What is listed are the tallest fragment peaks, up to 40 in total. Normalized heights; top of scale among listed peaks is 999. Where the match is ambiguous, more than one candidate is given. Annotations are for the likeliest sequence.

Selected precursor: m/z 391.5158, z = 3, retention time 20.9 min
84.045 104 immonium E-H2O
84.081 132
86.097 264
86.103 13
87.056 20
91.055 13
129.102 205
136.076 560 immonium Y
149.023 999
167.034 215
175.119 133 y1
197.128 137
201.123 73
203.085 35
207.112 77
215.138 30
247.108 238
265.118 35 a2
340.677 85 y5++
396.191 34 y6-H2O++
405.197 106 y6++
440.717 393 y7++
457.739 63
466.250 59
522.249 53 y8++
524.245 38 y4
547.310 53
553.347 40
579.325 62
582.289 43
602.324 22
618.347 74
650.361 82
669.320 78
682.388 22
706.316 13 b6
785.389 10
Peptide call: EYAERGYER
P(correct): 0.99
Chemical formula: C50H73N15O18
Calculated mass: 1171.5258 Da
Share of listed intensity explained: 34%
Bonds covered: 7 of 8
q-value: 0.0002
Source protein: Pre-mRNA 3'-end-processing factor FIP1 (Fip1l1, Q9D824)
Protein positions: 496-504
Species: Mus musculus

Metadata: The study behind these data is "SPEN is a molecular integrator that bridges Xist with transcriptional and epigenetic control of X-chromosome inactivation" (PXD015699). The sample was obtained from Mus musculus. The sample: material: nuclear extract; extract: GFP-trap immunoprecipitate. Proteolytic enzyme: trypsin. For these measurements the instrument was Q Exactive HF-X and fragmentation was done by HCD.